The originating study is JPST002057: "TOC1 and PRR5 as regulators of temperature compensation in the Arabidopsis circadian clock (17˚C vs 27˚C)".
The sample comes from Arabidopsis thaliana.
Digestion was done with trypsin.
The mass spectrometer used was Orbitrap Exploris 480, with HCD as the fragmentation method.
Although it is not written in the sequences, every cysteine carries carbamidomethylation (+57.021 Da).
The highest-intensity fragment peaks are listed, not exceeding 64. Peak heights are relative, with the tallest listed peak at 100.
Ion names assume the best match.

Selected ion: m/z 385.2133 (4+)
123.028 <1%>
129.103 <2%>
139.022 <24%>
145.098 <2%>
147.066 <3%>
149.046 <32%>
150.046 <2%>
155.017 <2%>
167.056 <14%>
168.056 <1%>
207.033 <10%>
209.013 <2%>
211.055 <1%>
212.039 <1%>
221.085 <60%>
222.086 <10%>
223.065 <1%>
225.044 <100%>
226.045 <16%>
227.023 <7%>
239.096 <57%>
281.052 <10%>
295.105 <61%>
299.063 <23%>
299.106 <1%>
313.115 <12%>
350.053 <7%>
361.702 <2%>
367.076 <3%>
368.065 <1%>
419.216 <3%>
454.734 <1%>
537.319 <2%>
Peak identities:
  537.319 y4
  361.702 y6++ +GQ
  419.216 y7++ +D
  454.734 y8++ +A
Proposed sequence: SKITVTADGQFSKR, probability 0.90
Modified residues: none
Molecular formula: C66H112N20O22
Calculated mass: 1536.8260 Da